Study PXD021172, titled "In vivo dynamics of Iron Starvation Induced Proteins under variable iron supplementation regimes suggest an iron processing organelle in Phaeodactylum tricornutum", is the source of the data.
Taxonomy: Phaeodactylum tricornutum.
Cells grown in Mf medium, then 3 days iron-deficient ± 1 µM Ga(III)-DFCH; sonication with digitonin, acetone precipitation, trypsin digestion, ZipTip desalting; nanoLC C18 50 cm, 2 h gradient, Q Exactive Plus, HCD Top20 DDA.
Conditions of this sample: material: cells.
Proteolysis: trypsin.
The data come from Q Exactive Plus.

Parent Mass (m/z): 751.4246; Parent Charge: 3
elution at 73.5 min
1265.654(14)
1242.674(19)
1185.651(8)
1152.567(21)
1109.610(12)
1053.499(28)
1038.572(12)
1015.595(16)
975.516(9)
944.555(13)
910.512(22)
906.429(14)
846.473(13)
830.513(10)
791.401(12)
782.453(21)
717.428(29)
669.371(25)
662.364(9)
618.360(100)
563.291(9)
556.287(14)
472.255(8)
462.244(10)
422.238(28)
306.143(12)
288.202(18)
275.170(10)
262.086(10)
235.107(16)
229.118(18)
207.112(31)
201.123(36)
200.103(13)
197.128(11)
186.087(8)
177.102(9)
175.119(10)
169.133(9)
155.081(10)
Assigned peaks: 169.133 internal VP-CO, 186.087 internal AN, 197.128 internal VP, 200.103 internal QA, 201.123 y(2)-NH3, 207.112 a(2), 235.107 b(2), 275.170 y(3), 306.143 b(3), 422.238 y(4), 472.255 internal PVFGA, 556.287 b(5), 618.360 y(6), 669.371 b(6), 717.428 y(7), 782.453 b(7), 830.513 y(8), 910.512 b(8), 944.555 y(9), 1015.595 y(10), 1038.572 b(9), 1109.610 b(10)
Ranked matches:
1. SFAIHLLQQAQANLVPVFGAK, probability 0.99
Formula: C105H166N28O27
Intensity explained: 66%
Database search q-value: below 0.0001
Source protein: Flavin reductase like domain-containing protein (PTTT1_LOCUS22823, A0A8J9S547)
Protein positions: 120-140
Taxon: Phaeodactylum tricornutum
Precursor neutral mass: 2251.252 Da
Residues whose order the peaks leave open: S1-F2, I4-H5, P16-V17, G19-K21